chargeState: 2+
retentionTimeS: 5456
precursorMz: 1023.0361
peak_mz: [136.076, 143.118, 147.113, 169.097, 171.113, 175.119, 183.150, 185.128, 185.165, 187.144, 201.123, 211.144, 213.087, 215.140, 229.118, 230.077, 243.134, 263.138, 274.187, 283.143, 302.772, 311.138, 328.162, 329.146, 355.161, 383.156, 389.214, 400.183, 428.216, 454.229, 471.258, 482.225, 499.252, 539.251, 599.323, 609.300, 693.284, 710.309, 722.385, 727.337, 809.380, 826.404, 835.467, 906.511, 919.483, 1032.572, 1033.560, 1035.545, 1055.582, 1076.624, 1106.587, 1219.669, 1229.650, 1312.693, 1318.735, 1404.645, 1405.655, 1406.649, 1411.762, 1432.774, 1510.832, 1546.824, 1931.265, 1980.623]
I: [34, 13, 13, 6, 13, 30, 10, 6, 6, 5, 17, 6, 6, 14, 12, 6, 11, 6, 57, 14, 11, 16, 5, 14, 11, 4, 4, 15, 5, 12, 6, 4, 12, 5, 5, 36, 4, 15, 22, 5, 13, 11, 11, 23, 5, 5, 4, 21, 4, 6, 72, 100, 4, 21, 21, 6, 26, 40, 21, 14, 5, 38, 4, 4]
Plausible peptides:
1. AVDNVNNVIAEAIIGYDVR (99%)
Chemical formula: C89H145N25O30
Cleavages seen: 15 of 18
Observed mass: 2044.058 Da
Order not fixed by the main ion series: A1-V2, D3-N4, G15-Y16
Identified fragments: immonium Y = 136.076, a2 = 143.118, b2 = 171.113, y1 = 175.119, internal IA = 185.128, internal DN = 230.077, y2 = 274.187, internal NVN = 328.162, internal VDN = 329.146, b4-NH3 = 383.156, y3 = 389.214, b4 = 400.183, internal VDNV = 428.216, a5 = 471.258, b5-NH3 = 482.225, b5 = 499.252, y5 = 609.300, b7-NH3 = 710.309, y6 = 722.385, b7 = 727.337, b8-NH3 = 809.380, b8 = 826.404, y7 = 835.467, y8 = 906.511, y9 = 1035.545, y10 = 1106.587, y11 = 1219.669, y12 = 1318.735, y13 = 1432.774, y14 = 1546.824

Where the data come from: The protease here was trypsin. MS instrument: Q Exactive.